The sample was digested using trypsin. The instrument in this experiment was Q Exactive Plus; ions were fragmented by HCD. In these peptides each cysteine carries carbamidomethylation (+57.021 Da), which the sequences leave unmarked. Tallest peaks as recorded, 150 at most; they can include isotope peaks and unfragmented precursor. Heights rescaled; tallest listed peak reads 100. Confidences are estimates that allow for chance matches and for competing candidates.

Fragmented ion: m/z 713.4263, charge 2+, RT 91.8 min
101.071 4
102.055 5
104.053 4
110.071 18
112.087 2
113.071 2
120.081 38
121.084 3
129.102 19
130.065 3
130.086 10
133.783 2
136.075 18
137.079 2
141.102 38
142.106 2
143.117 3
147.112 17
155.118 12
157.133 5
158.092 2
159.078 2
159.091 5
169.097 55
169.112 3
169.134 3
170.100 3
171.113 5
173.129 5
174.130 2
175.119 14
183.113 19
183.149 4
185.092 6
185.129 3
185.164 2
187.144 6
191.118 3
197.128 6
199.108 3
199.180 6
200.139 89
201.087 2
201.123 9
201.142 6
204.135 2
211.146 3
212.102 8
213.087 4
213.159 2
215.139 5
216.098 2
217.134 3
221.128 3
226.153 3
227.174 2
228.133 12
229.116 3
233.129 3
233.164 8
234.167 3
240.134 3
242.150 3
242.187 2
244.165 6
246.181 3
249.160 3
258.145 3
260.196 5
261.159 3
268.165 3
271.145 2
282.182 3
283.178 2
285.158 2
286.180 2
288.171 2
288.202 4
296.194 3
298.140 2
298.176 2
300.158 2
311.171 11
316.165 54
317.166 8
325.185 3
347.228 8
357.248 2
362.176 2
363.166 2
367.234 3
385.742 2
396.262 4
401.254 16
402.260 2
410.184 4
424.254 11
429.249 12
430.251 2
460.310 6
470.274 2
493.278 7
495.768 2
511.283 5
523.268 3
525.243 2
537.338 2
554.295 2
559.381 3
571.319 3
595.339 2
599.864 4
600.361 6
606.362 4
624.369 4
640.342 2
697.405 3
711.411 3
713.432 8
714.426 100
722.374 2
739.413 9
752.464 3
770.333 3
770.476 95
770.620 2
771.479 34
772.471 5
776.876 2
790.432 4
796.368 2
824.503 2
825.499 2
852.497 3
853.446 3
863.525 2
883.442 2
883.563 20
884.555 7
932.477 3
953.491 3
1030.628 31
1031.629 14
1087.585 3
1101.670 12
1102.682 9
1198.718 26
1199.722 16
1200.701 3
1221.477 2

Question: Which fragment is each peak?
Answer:
  147.112 y1
  260.196 y2
  347.228 y3
  460.310 y4
  559.381 y5
  770.476 y7
  385.742 y7^2+
  883.563 y8
  1030.628 y9
  1101.670 y10
  1198.718 y11
  599.864 y11^2+
  228.133 b2
  325.185 b3
  129.102 y1-18
  130.086 y1-17
  242.187 y2-18
  752.464 y7-18
  200.139 a2
  282.182 internal-IPA
  311.171 internal-PNV
  316.165 internal-PAF
  424.254 internal-LPNV
  429.249 internal-IPAF
  511.283 internal-PNVLS
  624.369 internal-PNVLSL
  640.342 internal-PAFLPN
  120.081 F immonium
  121.084 F immonium isotope
  201.142 a2 isotope
  317.166 internal-PAF isotope
  430.251 internal-IPAF isotope
  771.479 y7 isotope
  1031.629 y9 isotope
  1102.682 y10 isotope
  1199.722 y11 isotope

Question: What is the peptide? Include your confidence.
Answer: NIPAFLPNVLSLK - confident